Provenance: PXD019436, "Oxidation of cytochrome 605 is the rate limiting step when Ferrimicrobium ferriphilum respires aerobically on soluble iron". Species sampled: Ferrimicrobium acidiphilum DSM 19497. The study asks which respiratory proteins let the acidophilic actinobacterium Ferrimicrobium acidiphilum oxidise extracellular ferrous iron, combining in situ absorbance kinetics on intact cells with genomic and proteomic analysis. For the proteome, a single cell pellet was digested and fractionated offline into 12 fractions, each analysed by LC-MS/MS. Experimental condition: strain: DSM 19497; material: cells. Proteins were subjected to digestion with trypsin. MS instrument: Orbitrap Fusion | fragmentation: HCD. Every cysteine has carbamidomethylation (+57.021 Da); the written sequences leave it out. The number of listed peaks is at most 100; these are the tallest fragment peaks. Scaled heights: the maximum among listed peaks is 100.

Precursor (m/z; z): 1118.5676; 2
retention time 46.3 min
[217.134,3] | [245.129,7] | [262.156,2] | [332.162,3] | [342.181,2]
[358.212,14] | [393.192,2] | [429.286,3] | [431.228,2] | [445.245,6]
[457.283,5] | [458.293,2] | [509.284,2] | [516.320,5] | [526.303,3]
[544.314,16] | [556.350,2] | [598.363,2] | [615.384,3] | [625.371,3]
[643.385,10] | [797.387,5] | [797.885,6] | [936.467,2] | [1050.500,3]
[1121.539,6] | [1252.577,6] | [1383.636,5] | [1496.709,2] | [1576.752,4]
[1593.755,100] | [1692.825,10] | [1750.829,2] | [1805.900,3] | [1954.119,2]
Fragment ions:
PF-CO internal: 217.13
PF internal: 245.13
SPF internal: 332.16
PFL internal: 358.21
y3: 393.19
b4: 431.23
SPFL internal: 445.25
PFLV internal: 457.28
a5: 516.32
b5-H2O: 526.30
b5: 544.31
a6: 615.38
b6-H2O: 625.37
b6: 643.39
y15++: 797.39
y15++ 13C: 797.89
y9: 936.47
y10: 1050.50
y11: 1121.54
y12: 1252.58
y13: 1383.64
y14: 1496.71
y15-NH3: 1576.75
y15: 1593.76
y16: 1692.83
y17: 1805.90
Rank 1: VSPFLVPLMMANSNAASISMR
Confidence: 99%
Monoisotopic mass: 2235.1214 Da
Precursor error: -0.3 ppm
Explained intensity: 93%
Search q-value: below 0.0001
From protein: 3-oxoacyl-[acyl-carrier-protein] synthase 2 (fabF2, A0A0D8FRM2)
Organism: Ferrimicrobium acidiphilum
Observed mass: 2235.121 Da
Order taken from the database: V1-F4, S13-I18, S19-R21